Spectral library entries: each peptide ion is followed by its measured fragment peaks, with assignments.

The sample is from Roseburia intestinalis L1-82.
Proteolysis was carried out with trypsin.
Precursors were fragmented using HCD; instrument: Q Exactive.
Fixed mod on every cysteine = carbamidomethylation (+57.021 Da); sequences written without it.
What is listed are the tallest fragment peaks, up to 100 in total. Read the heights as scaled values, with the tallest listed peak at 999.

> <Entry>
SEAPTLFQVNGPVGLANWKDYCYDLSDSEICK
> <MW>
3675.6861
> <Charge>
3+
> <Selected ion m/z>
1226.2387
# m/z | intensidad | asignación
252.1338 | 193 | internal APT-H2O
254.1496 | 72 | internal GPV
261.1596 | 59 | internal LF
270.1077 | 95 | b3-H2O
270.1443 | 153 | internal APT
274.1217 | 75 | internal IC
276.1339 | 257 | internal FQ
284.1964 | 92 | 
288.1185 | 384 | b3
289.1333 | 124 | y2-H2O
290.1170 | 82 | y2-NH3
294.1807 | 486 | internal PTL-H2O
307.1429 | 999 | y2
312.1912 | 344 | internal PTL
315.1815 | 61 | internal WK
330.1655 | 63 | internal SEI
351.1660 | 78 | 
355.2339 | 53 | 
365.2174 | 87 | 
375.2018 | 61 | internal FQV
382.1716 | 78 | 
383.2284 | 91 | internal APTL
389.2177 | 118 | internal LFQ
401.2012 | 71 | 
408.1870 | 78 | 
420.2267 | 381 | y3
431.2647 | 168 | 
439.1273 | 119 | internal DYC
450.1992 | 75 | 
459.2597 | 203 | internal PTLF
468.2084 | 180 | b5-H2O
476.2876 | 84 | 
486.2192 | 138 | b5
502.3026 | 57 | 
521.2708 | 76 | 
530.2977 | 57 | 
549.2692 | 148 | y4
563.2827 | 127 | 
569.3097 | 62 | 
571.3073 | 130 | a6
578.2951 | 63 | 
581.2928 | 325 | b6-H2O
587.3184 | 265 | internal PTLFQ
599.3030 | 247 | b6
636.3016 | 674 | y5
658.3525 | 64 | 
686.3876 | 222 | internal PTLFQV
728.3613 | 129 | b7-H2O
746.3712 | 108 | b7
751.3275 | 178 | y6
757.4244 | 77 | 
800.4291 | 78 | 
838.3589 | 395 | y7
856.4199 | 59 | b8-H2O
874.4290 | 85 | b8
898.3753 | 68 | y14++
951.4428 | 388 | y8
973.4990 | 86 | b9
991.9218 | 62 | 
1048.4470 | 62 | y16++
1066.4709 | 219 | y9
1083.9563 | 75 | y17++
1130.8677 | 118 | 
1155.2097 | 55 | 
1169.0123 | 97 | y19++
1169.5146 | 225 | y19++ iso1
1229.5355 | 172 | y10
1267.0692 | 141 | y21++
1287.5701 | 73 | 
1295.5800 | 285 | y22++
1344.0862 | 82 | y23-NH3++
1344.5908 | 150 | y23-NH3++ iso1
1352.6029 | 226 | y23++
1353.1036 | 462 | y23++ iso1
1389.5614 | 246 | y11
1393.6263 | 61 | y24-NH3++
1402.1383 | 183 | y24++
1449.6415 | 63 | 
1457.1637 | 58 | y25-H2O++
1457.6569 | 170 | y25-NH3++
1466.1581 | 94 | y25++
1522.6769 | 71 | 
1531.7002 | 95 | 
1539.7012 | 179 | y26++
1540.2051 | 440 | y26++ iso1
1552.6298 | 299 | y12
1596.2374 | 53 | y27++
1646.7656 | 59 | y28++
1667.6558 | 310 | y13
1695.7960 | 108 | 
1795.7429 | 144 | y14
1796.7561 | 178 | y14 iso1
1981.8269 | 104 | y15
1983.8428 | 64 | 
2095.8621 | 112 | y16
2166.9250 | 84 | y17
2167.9238 | 134 | y17 iso1
2337.0076 | 58 | y19
2338.0046 | 102 | y19 iso1
3513.8572 | 54 | 
ID confidence: almost certain

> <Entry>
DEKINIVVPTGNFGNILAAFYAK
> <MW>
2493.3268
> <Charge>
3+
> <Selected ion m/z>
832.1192
# m/z | intensidad | asignación
175.1187 | 160 | 
183.1489 | 158 | 
185.1284 | 97 | 
186.1235 | 234 | 
187.0712 | 107 | 
197.1283 | 186 | 
199.1074 | 270 | 
199.1441 | 101 | 
199.1803 | 133 | 
200.1030 | 183 | 
200.1392 | 281 | y2-H2O
201.0869 | 99 | 
201.1231 | 222 | y2-NH3
211.1436 | 128 | 
215.1388 | 128 | 
217.0819 | 97 | a2
217.1332 | 138 | 
218.1495 | 362 | y2
227.1751 | 131 | 
228.1339 | 360 | 
229.1180 | 177 | 
235.1077 | 99 | 
238.1185 | 160 | 
240.1338 | 111 | 
241.0816 | 135 | 
242.1498 | 225 | 
243.1331 | 140 | 
245.0769 | 98 | b2
245.1282 | 236 | 
246.1809 | 140 | 
256.1655 | 104 | internal LAA
257.1596 | 115 | 
258.1083 | 198 | 
259.0924 | 96 | 
267.1159 | 239 | 
271.1401 | 108 | 
283.1435 | 177 | 
285.1548 | 135 | internal GNI
311.1709 | 375 | 
319.1396 | 123 | internal GNF
325.1506 | 99 | 
327.2022 | 260 | internal NIV
339.1659 | 660 | 
341.2175 | 157 | internal INI
355.1250 | 112 | 
355.1612 | 102 | b3-H2O
358.2118 | 159 | 
370.1717 | 371 | internal PTGN
372.1512 | 113 | 
373.1713 | 199 | b3
381.2126 | 422 | y3
410.2397 | 204 | 
426.2704 | 124 | internal NIVV
438.2347 | 943 | 
468.2466 | 105 | b4-H2O
469.3139 | 104 | internal KINI
472.2408 | 106 | 
486.2563 | 227 | b4
489.2437 | 110 | 
517.2410 | 202 | internal PTGNF
528.2822 | 336 | y4
537.3036 | 422 | 
540.3082 | 104 | 
551.2645 | 99 | 
568.3820 | 135 | 
579.2584 | 122 | 
599.3179 | 408 | y5
600.2929 | 245 | b5
667.4481 | 127 | 
670.3538 | 519 | y6
671.2799 | 104 | 
688.3045 | 141 | 
699.3688 | 149 | 
713.3832 | 576 | b6
783.4392 | 706 | y7
792.4153 | 288 | y15++
798.4948 | 141 | 
801.3877 | 176 | 
812.4501 | 363 | b7
896.5264 | 185 | y8
897.5464 | 175 | 
911.5193 | 572 | b8
952.5556 | 613 | 
997.5281 | 122 | 
1010.5651 | 188 | y9
1016.5553 | 999 | 
1026.5928 | 139 | 
1065.6420 | 158 | 
1067.5890 | 450 | y10
1097.6278 | 162 | 
1129.6378 | 207 | 
1198.6837 | 131 | 
1214.6569 | 121 | y11
1215.6754 | 119 | 
1228.7106 | 153 | 
1345.7544 | 132 | 
1385.7158 | 124 | y13
1386.7244 | 127 | y13 iso1
1583.8177 | 196 | y15
1702.9509 | 309 | 
ID confidence: almost certain

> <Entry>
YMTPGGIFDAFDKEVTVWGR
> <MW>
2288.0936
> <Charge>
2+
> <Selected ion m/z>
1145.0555
# m/z | intensidad | asignación
158.0918 | 25 | y1-NH3
159.0915 | 46 | W immonium
169.1334 | 31 | 
171.1126 | 57 | internal GI
174.0910 | 29 | 
175.1189 | 125 | y1
181.0970 | 36 | internal TP-H2O
187.1441 | 30 | 
197.1284 | 36 | 
199.1075 | 43 | internal TP
200.1391 | 35 | 
201.1232 | 31 | internal VT
212.1028 | 339 | internal PGG
215.1391 | 44 | 
219.1127 | 330 | internal AF
226.1184 | 76 | 
228.1340 | 53 | internal GGI
229.1291 | 57 | 
232.1402 | 227 | y2
233.0953 | 74 | internal MT
238.1182 | 47 | internal TPG-H2O
256.1290 | 37 | internal TPG
262.1510 | 26 | 
263.1025 | 37 | internal FD
267.1161 | 507 | a2
280.1653 | 89 | 
295.1109 | 440 | b2
295.1389 | 27 | 
297.1919 | 422 | 
298.1757 | 34 | 
313.1502 | 71 | internal TPGG
325.1868 | 297 | internal PGGI
334.1393 | 41 | internal FDA
339.2018 | 25 | 
352.1323 | 41 | 
359.1709 | 33 | 
378.1481 | 30 | b3-H2O
394.2086 | 29 | 
396.1583 | 143 | b3
398.2399 | 64 | 
401.1940 | 65 | y3-NH3
408.2240 | 47 | 
418.2195 | 370 | y3
426.2344 | 67 | 
440.2133 | 27 | 
444.2604 | 105 | 
464.2208 | 31 | 
472.2555 | 106 | internal PGGIF
517.2880 | 128 | y4
541.2761 | 44 | 
555.2914 | 27 | 
569.2720 | 46 | 
587.2823 | 252 | internal PGGIFD
589.2438 | 36 | b6-H2O
618.3354 | 239 | y5
654.3384 | 34 | y11++
658.3200 | 45 | 
688.3320 | 47 | 
702.3271 | 55 | b7-H2O
717.4042 | 205 | y6
720.3376 | 40 | b7
785.3878 | 90 | y13++
805.3873 | 30 | 
841.9321 | 37 | y14++
846.4474 | 202 | y7
870.4407 | 93 | y15++
898.9515 | 78 | y16++
899.4523 | 108 | y16++ iso1
917.4307 | 25 | 
920.4127 | 97 | 
932.4758 | 28 | 
938.4739 | 81 | y17-H2O++
944.9505 | 30 | 
947.4782 | 999 | y17++
974.5413 | 486 | y8
975.9904 | 29 | 
988.9974 | 93 | y18-H2O++
998.0015 | 243 | y18++
1021.4579 | 25 | 
1048.5062 | 32 | 
1053.4742 | 25 | b10
1072.5402 | 27 | y9-NH3
1089.5688 | 266 | y9
1136.0487 | 57 | prec-H2O++
1177.5531 | 31 | 
1236.6383 | 300 | y10
1276.6187 | 36 | 
1307.6744 | 475 | y11
1378.6677 | 28 | 
1405.6881 | 29 | 
1422.7019 | 307 | y12
1476.7379 | 43 | 
1551.7515 | 30 | y13-H2O
1569.7700 | 541 | y13
1682.8527 | 68 | y14
1739.8713 | 66 | y15
1796.8989 | 136 | y16
1876.9509 | 32 | 
1893.9496 | 355 | y17
1994.9922 | 42 | y18
ID confidence: almost certain

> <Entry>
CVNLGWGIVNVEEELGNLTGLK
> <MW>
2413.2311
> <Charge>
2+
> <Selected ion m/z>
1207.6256
# m/z | intensidad | asignación
169.0967 | 73 | 
171.1124 | 42 | internal LG
175.1188 | 65 | 
183.1126 | 45 | 
200.1391 | 115 | internal NL-CO
204.0867 | 38 | 
211.1074 | 33 | internal VE-H2O
214.1183 | 120 | internal VN
215.0843 | 70 | 
226.1184 | 44 | 
228.1339 | 196 | internal NL
229.1179 | 43 | internal VE
232.1110 | 558 | a2
240.1336 | 23 | 
243.0794 | 41 | 
243.1340 | 24 | internal EL
244.1079 | 91 | internal GW
258.1447 | 38 | 
259.0920 | 23 | internal EE
259.1223 | 35 | 
260.1058 | 450 | b2
260.1967 | 52 | y2
282.1808 | 38 | 
285.1552 | 175 | internal NLG
296.1968 | 35 | 
301.1287 | 71 | internal GWG
311.1705 | 38 | 
317.2179 | 156 | y3
327.2016 | 70 | internal VNL
337.1872 | 40 | 
339.2027 | 49 | 
346.1540 | 48 | a3
356.1375 | 84 | b3-H2O
357.1231 | 70 | b3-NH3
357.1908 | 39 | internal LGW
367.1974 | 43 | 
374.1487 | 999 | b3
374.1732 | 25 | 
384.2237 | 34 | internal VNLG
386.1487 | 43 | 
401.1652 | 24 | 
412.2200 | 71 | 
414.2130 | 83 | internal LGWG
418.2654 | 243 | y4
426.2140 | 37 | 
436.2195 | 54 | 
442.2105 | 34 | 
445.1860 | 60 | 
453.2463 | 98 | 
459.2380 | 87 | a4
470.2060 | 38 | b4-NH3
471.2358 | 50 | internal NLGW
472.1500 | 35 | 
487.2322 | 210 | b4
499.2333 | 46 | 
511.2298 | 24 | 
515.2067 | 40 | 
516.2593 | 23 | a5
527.2283 | 88 | b5-NH3
528.2567 | 55 | 
531.3497 | 147 | y5
544.2524 | 119 | b5
624.3098 | 41 | 
628.2900 | 44 | 
645.3924 | 86 | y6
685.3098 | 75 | 
702.3386 | 47 | a6
702.4131 | 346 | y7
713.3066 | 76 | b6-NH3
714.3201 | 23 | 
723.3796 | 43 | 
730.3329 | 97 | b6
770.3257 | 141 | b7-NH3
787.3548 | 124 | b7
815.4961 | 171 | y8
855.4187 | 46 | 
882.4304 | 41 | b8-H2O
883.4157 | 107 | b8-NH3
900.4413 | 82 | b8
944.5415 | 156 | y9
983.4930 | 43 | 
998.4859 | 23 | 
999.5049 | 45 | b9
1073.5831 | 165 | y10
1097.5389 | 37 | 
1184.6163 | 69 | y11-H2O
1202.6249 | 386 | y11
1301.6960 | 150 | y12
1397.7069 | 44 | 
1398.7069 | 63 | y13-NH3
1415.7372 | 439 | y13
1497.7792 | 64 | y14-NH3
1514.8048 | 451 | y14
1525.7781 | 42 | 
1627.8979 | 108 | y15
1667.8818 | 38 | y16-NH3
1684.9102 | 487 | y16
1870.9843 | 139 | y17
1928.0106 | 283 | y18
2041.0787 | 31 | y19
ID confidence: almost certain

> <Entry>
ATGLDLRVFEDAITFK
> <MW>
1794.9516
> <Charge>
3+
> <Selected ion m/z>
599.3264
# m/z | intensidad | asignación
127.0866 | 167 | 
129.1022 | 651 | y1-H2O
130.0650 | 46 | 
130.0862 | 384 | y1-NH3
136.0756 | 999 | 
141.0657 | 80 | 
141.1020 | 89 | 
143.1179 | 249 | 
145.0969 | 670 | a2
147.1126 | 733 | y1
155.0813 | 194 | b2-H2O
157.1334 | 85 | 
159.0762 | 116 | 
159.0913 | 162 | 
169.0970 | 44 | 
171.1128 | 120 | 
173.0920 | 452 | b2
173.1282 | 214 | 
175.1187 | 202 | 
183.1126 | 109 | 
183.1490 | 109 | 
185.1284 | 54 | 
185.1648 | 97 | 
186.1236 | 173 | 
187.0711 | 48 | 
187.1073 | 48 | 
187.1439 | 86 | 
197.1283 | 129 | 
199.1801 | 87 | 
200.1392 | 98 | 
201.1234 | 192 | 
207.1127 | 192 | 
212.1026 | 253 | b3-H2O
214.1183 | 88 | 
215.1389 | 140 | 
221.1285 | 111 | 
228.1341 | 116 | 
229.1182 | 98 | 
230.1133 | 44 | b3
233.0922 | 265 | 
235.1076 | 91 | 
242.1497 | 106 | 
243.1338 | 117 | 
249.1233 | 84 | 
250.1186 | 96 | 
254.1496 | 41 | 
258.1078 | 49 | 
260.1964 | 147 | 
261.0867 | 130 | 
268.1651 | 41 | 
272.1719 | 48 | 
276.1703 | 50 | y2-H2O
277.1183 | 43 | 
278.1128 | 433 | 
286.1390 | 51 | internal GLD
294.1808 | 649 | y2
300.1546 | 45 | internal DAI
321.1315 | 71 | 
330.1649 | 49 | 
331.2337 | 90 | 
339.1664 | 41 | 
346.1753 | 44 | 
362.1703 | 87 | 
395.2286 | 427 | y3
401.1818 | 46 | 
407.2654 | 116 | 
413.2141 | 44 | 
442.2296 | 45 | 
503.2839 | 47 | 
508.3126 | 92 | y4
522.2935 | 52 | 
532.2554 | 80 | 
555.3234 | 41 | 
579.3497 | 142 | y5
602.3509 | 43 | 
621.3572 | 151 | 
655.3398 | 42 | 
659.4072 | 118 | 
669.8736 | 435 | y11++
694.3802 | 85 | y6
727.3849 | 344 | y12++
760.3995 | 144 | 
783.9301 | 126 | y13++
787.4645 | 41 | 
807.4404 | 291 | 
812.4404 | 631 | y14++
823.4176 | 77 | y7
831.4385 | 48 | 
862.9619 | 144 | y15++
875.4236 | 50 | 
920.5212 | 122 | 
946.4650 | 45 | 
1045.5304 | 270 | 
1116.5631 | 210 | 
1201.6554 | 52 | 
1229.6523 | 120 | 
1312.6848 | 43 | 
1330.7090 | 49 | 
1331.7019 | 122 | 
1443.8759 | 41 | 
ID confidence: almost certain

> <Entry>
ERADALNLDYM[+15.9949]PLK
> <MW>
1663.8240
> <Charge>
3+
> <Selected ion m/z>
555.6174
# m/z | intensidad | asignación
115.0867 | 17 | 
120.0809 | 324 | 
129.0660 | 16 | 
129.1022 | 999 | y1-H2O
129.1072 | 25 | 
130.0500 | 16 | 
130.0653 | 54 | 
130.0863 | 175 | y1-NH3
136.0756 | 291 | Y immonium
141.1022 | 21 | 
143.1181 | 56 | 
147.1126 | 280 | y1
155.0814 | 19 | 
155.1178 | 22 | 
157.1338 | 45 | 
158.0926 | 16 | 
159.0767 | 25 | 
159.0918 | 60 | 
167.0816 | 17 | 
169.0973 | 16 | 
169.1337 | 22 | 
171.0762 | 20 | 
171.1130 | 57 | 
173.1287 | 74 | 
175.0715 | 17 | 
175.1187 | 93 | 
181.0609 | 19 | 
181.0971 | 18 | 
183.1127 | 78 | 
183.1491 | 106 | 
185.0922 | 25 | 
185.1286 | 26 | 
185.1648 | 153 | 
186.1238 | 22 | 
187.0714 | 16 | 
187.1439 | 91 | 
189.0870 | 16 | 
197.1287 | 67 | 
197.1647 | 21 | 
199.1806 | 26 | 
200.1391 | 129 | 
201.1232 | 93 | 
202.0827 | 16 | 
204.1344 | 47 | 
207.1133 | 54 | 
211.1444 | 56 | 
213.0869 | 25 | 
213.1600 | 57 | 
215.1391 | 68 | 
217.0824 | 18 | 
218.1500 | 64 | 
226.1186 | 44 | 
228.1342 | 86 | 
228.1711 | 17 | 
229.1185 | 57 | 
229.1544 | 25 | 
231.0977 | 18 | 
233.1649 | 19 | 
235.1079 | 39 | 
240.1347 | 55 | 
242.1865 | 19 | y2-H2O
245.0771 | 22 | 
249.1605 | 21 | 
254.1499 | 23 | 
260.1967 | 122 | y2
268.1284 | 16 | 
270.1812 | 21 | 
314.6746 | 60 | 
322.1877 | 22 | 
333.1924 | 56 | 
357.2488 | 349 | y3
438.2708 | 20 | 
440.2880 | 22 | y4-CH4SO
462.2357 | 21 | 
472.2149 | 226 | b4
504.2852 | 62 | y4
515.2570 | 18 | a5
525.2444 | 21 | b5-H2O
543.2516 | 445 | b5
601.8395 | 19 | 
603.3502 | 77 | y5-CH4SO
618.8126 | 20 | 
628.3405 | 61 | a6
656.3345 | 234 | b6
665.8594 | 19 | 
667.3472 | 118 | y5
675.8827 | 18 | 
715.3767 | 16 | 
718.3759 | 135 | y6-CH4SO
722.8843 | 52 | 
733.3968 | 24 | 
742.3852 | 19 | a7
770.3779 | 306 | b7
782.3737 | 154 | y6
831.4576 | 47 | y7-CH4SO
873.4650 | 62 | 
895.4593 | 67 | y7
957.4571 | 15 | 
981.4612 | 24 | b9-NH3
998.4986 | 46 | b9
ID confidence: almost certain